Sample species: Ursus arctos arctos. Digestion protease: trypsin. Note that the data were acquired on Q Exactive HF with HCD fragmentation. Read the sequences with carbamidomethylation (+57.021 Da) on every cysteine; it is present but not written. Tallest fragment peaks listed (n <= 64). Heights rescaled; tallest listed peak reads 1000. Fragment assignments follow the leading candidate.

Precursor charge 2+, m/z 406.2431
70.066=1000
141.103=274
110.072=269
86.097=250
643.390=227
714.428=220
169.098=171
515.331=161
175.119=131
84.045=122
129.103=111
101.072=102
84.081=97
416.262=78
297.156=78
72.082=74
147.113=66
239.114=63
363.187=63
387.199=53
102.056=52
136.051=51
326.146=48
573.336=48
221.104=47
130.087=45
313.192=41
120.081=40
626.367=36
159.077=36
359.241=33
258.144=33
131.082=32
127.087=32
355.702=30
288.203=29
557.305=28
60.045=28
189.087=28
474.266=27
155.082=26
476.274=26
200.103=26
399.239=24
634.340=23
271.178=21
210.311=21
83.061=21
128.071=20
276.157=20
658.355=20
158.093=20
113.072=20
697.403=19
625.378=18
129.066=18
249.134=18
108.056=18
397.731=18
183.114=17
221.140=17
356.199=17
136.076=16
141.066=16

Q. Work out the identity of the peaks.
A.
- y1, 175.119
- y2, 288.203
- y3, 416.262
- y4, 515.331
- y5, 643.390
- y6, 714.428
- b2, 169.098
- b3, 297.156
- y1-17, 158.093
- y2-17, 271.178
- y3-17, 399.239
- y5-17, 626.367
- y6-17, 697.403
- a2, 141.103
- precursor-17^2+, 397.731
- int AQ, 200.103
- imm. P, 70.066
- imm. V, 72.082
- imm. Q-17, 84.045
- imm. L/I, 86.097
- imm. Q, 101.072

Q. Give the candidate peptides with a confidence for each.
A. PAQVQLR
Chance of being right: 0.99

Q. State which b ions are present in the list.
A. b2 and b3.